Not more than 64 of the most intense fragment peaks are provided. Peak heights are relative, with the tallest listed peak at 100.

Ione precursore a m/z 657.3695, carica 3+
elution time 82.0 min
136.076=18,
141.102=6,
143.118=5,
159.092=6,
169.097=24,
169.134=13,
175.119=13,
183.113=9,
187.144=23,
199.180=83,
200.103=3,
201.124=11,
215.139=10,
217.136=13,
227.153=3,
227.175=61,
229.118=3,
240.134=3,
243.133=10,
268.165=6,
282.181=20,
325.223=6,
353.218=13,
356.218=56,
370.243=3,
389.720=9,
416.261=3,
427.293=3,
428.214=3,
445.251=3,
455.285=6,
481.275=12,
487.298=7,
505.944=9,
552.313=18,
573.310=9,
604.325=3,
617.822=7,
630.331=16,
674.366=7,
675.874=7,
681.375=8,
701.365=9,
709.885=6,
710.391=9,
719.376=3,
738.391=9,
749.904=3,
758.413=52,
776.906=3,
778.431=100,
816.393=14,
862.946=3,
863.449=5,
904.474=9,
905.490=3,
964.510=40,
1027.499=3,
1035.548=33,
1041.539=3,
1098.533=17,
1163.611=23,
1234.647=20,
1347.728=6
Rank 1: LIEVPALAQAWPGHAAVAR
Match confidence: near certain, 99%
Other possibilities: none in contention
Molecular formula: C91H144N26O23
From protein: Transcriptional regulator, GntR family (Pden_0318, A1AYT8)
Protein's organism: Paracoccus denitrificans
Neutral mass: 1969.087 Da
Marked peaks: 175.119 y1; 416.261 y4; 487.298 y5; 681.375 y7; 778.431 y8; 389.720 y8++; 964.510 y9; 1035.548 y10; 1163.611 y11; 1234.647 y12; 617.822 y12++; 1347.728 y13; 674.366 y13++; 709.885 y14++; 758.413 y15++; 227.175 b2; 356.218 b3; 455.285 b4; 701.365 y14-NH3++; 749.904 y15-NH3++; 199.180 a2; 427.293 a4; 141.102 internal PA-CO; 169.097 internal PA; 200.103 internal AQ; 201.124 internal EV-CO; 215.139 internal IE-CO; 229.118 internal EV; 243.133 internal IE; 268.165 internal VPA; 282.181 internal PAL; 353.218 internal PALA; 481.275 internal PALAQ; 552.313 internal PALAQA; 159.092 imm W; 710.391 y14++ 13C

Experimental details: In terms of species, the sample is from Paracoccus denitrificans SD1. Experimental condition: material: cells. Proteolytic enzyme: trypsin. The spectra come from Orbitrap Exploris 480, and fragmentation was by HCD.